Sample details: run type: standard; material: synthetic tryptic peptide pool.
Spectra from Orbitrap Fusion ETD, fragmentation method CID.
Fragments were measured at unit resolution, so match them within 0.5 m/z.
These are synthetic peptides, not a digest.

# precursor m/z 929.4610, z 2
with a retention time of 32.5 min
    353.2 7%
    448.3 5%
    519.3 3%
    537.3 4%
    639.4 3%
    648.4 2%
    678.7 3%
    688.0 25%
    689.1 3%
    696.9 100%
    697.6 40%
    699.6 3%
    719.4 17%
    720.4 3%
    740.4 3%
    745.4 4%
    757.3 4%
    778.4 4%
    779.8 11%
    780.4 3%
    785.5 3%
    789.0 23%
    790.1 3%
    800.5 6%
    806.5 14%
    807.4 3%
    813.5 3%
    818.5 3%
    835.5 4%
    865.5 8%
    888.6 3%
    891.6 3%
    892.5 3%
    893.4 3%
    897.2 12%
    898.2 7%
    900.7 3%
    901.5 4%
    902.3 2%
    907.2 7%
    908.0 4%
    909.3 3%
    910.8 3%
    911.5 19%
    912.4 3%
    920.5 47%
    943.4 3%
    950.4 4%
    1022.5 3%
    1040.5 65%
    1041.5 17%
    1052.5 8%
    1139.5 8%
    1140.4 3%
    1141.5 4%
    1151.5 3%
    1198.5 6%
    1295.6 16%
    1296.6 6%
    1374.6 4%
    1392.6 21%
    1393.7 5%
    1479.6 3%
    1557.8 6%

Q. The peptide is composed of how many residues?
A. Peptide length = 19 residues.

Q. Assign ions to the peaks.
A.
696.9: y14(2+)
1040.5: y10
920.5: p-18(2+)
688.0: y14-18(2+)
789.0: y16(2+)
1392.6: y14
719.4: y7
1041.5: y10 13C
1295.6: y13
806.5: y8
779.8: b16(2+) or y16-18(2+)
1139.5: b12
1052.5: b11
800.5: b9-18
1198.5: y12
1296.6: y13 13C
1557.8: b16
1393.7: y14 13C
448.3: b5-18
1141.5: y11
1374.6: y14-18
720.4: y7 13C
943.4: y9
1022.5: y10-18
818.5: b9
1479.6: y15
807.4: y8 13C
1140.4: b12 13C
740.4: y15(2+)
648.4: y13(2+)

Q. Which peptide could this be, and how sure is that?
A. (pyro)-QGLPSPPGTPHSPSYAGPK
Conf.: high